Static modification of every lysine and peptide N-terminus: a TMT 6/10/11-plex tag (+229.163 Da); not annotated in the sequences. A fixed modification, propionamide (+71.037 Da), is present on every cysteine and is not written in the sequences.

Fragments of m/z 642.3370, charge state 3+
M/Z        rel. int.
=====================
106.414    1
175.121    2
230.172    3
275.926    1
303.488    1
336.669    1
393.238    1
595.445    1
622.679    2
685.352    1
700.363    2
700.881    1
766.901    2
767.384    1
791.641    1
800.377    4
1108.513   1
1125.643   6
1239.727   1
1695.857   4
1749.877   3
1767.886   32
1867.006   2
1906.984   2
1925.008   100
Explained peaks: 175.121 [y1], 1125.643 [y7], 766.901 [y10^2], 393.238 [b1], 685.352 [b3], 800.377 [b4], 700.363 [b7^2], 1925.008 [precursor], 230.172 [intact tag]
Ranking:
* YYEDNKQFFGR (prob. 90%)
Modifications: only the fixed ones
Chemical formula: C84[13C]8H131N19[15N]2O24
Monoisotopic mass: 1923.9885 Da
Intensity explained: 68%
Bond coverage: 5 of 10
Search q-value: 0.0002

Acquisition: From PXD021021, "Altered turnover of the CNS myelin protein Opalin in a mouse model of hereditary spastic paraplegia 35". The specimen is from Mus musculus. Sample details: material: brain myelin; mixed conditions: wild type and FA2H knockout at 6, 13 and 17 months. Proteins were subjected to digestion with trypsin. MS instrument: LTQ Orbitrap Velos. Fragments with a clear isotope pattern were recalculated as singly charged ions.